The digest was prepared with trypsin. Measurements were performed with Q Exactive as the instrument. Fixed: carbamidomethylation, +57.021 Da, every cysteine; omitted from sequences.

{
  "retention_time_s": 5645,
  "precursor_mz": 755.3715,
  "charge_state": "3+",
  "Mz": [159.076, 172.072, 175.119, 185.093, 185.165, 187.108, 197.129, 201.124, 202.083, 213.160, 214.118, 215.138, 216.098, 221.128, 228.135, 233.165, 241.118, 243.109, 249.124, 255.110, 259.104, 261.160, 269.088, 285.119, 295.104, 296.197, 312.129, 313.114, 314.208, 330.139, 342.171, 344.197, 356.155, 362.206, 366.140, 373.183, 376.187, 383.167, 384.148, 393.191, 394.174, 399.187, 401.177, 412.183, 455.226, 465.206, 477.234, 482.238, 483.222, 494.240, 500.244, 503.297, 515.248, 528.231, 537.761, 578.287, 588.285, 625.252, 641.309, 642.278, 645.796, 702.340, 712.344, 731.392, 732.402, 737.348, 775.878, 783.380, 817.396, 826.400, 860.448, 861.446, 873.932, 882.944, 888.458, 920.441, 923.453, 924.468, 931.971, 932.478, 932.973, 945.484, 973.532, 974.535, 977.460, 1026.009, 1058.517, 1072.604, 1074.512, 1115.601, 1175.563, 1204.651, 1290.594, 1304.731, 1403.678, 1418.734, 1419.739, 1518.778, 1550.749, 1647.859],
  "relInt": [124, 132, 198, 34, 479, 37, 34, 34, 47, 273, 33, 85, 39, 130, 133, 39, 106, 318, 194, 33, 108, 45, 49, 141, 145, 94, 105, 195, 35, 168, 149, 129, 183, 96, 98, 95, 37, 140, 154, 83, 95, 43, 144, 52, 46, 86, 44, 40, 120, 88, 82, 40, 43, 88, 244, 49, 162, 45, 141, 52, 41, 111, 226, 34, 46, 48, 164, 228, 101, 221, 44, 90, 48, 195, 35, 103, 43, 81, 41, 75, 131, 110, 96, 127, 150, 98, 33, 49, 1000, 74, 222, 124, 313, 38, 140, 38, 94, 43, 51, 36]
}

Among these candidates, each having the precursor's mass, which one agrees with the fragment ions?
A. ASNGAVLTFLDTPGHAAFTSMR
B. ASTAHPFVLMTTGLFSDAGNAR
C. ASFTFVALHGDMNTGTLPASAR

Best fit: A
Matched b and y ions: 27 for A, 4 for B and 3 for C.

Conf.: 90%
Peak assignments: y1 at 175.119, y3 at 393.191, y4 at 494.240, y5 at 641.309, y6 at 712.344, y7 at 783.380, y8 at 920.441, y9 at 977.460, y10 at 1074.512, y10(2+) at 537.761, y11 at 1175.563, y11(2+) at 588.285, y12 at 1290.594, y12(2+) at 645.796, y13 at 1403.678, y13(2+) at 702.340, y14 at 1550.749, y14(2+) at 775.878, y15(2+) at 826.400, y16(2+) at 882.944, y17(2+) at 932.478, b2 at 159.076, b4 at 330.139, b5 at 401.177, b6 at 500.244, b9 at 861.446, b10 at 974.535, y15-18(2+) at 817.396, y16-18(2+) at 873.932, b3-18 at 255.110, b4-18 at 312.129, b4-17 at 313.114, b5-18 at 383.167, b5-17 at 384.148, b6-18 at 482.238, b6-17 at 483.222, a5 at 373.183, NG internal at 172.072, LT-18 internal at 197.129, SN internal at 202.083, LT internal at 215.138, TF-28 internal at 221.128, GAV internal at 228.135, FL-28 internal at 233.165, NGA internal at 243.109, TF internal at 249.124, SNG internal at 259.104, FL internal at 261.160, VLT-18 internal at 296.197, VLT internal at 314.208, LTF-18 internal at 344.197, LTF internal at 362.206, FLD internal at 376.187, TFLD internal at 477.234, y17(2+) 13C at 932.973
Likely co-fragmented peptide: IVSTSQEVDVMVLEIDEAKR, 3+, precursor 754.39. Ions: b2 at 213.160, y4 at 503.297, y7 at 860.448, y8 at 973.532, y9 at 1072.604